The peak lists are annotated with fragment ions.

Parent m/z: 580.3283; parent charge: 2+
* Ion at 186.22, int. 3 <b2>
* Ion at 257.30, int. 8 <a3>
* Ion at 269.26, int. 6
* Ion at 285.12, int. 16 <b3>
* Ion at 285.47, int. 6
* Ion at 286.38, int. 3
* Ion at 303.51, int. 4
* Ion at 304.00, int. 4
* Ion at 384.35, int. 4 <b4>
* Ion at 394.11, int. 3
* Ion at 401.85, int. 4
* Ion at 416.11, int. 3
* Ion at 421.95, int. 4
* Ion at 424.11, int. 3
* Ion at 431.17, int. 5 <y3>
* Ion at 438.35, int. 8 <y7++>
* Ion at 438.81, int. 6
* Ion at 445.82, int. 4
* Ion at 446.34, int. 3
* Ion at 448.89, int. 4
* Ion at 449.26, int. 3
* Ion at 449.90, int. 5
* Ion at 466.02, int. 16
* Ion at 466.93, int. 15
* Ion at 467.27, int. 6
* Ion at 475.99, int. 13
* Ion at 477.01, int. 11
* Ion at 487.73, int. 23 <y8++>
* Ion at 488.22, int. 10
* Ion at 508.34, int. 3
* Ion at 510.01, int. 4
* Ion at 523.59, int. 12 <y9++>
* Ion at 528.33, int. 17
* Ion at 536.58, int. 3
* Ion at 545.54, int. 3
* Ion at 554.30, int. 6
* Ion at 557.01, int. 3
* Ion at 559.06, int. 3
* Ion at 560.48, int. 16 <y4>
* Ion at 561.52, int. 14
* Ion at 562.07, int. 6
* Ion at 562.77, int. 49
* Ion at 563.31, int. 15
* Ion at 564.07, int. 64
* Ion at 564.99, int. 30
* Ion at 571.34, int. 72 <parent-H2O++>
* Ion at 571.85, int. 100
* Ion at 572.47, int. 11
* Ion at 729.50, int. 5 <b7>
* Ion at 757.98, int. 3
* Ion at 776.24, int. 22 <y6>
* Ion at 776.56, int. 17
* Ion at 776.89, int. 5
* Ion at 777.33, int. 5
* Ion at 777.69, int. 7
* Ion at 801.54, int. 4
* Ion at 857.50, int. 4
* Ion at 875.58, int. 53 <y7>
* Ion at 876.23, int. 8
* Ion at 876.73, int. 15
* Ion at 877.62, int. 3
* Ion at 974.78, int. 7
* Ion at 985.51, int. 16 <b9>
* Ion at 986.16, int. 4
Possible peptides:
1) NAVVSEEKKR 0.99
Modifications: none | Theoretical neutral mass: 1158.6357 Da | Bonds covered: 7 of 9

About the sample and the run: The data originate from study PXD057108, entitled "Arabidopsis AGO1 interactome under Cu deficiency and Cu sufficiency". The sample was taken from Arabidopsis thaliana. The study searches for proteins interacting with ARGONAUTE 1 (AGO1) in Arabidopsis seedlings grown under copper deficiency or copper sufficiency. Twin-Strep-tagged AGO1 complexes from independent transgenic lines were affinity purified and identified by tandem MS, with a TST-GFP line as a control for nonspecific binding. Recorded for this sample: strain: Col-0; material: seedlings; time: 12 days growth; extract: Strep-Tactin affinity purification of TST-AGO1 complexes. Peptides were produced with trypsin as the protease. Data were collected with CID fragmentation on Orbitrap Fusion. The fragment scans are low resolution (about ±0.5 m/z).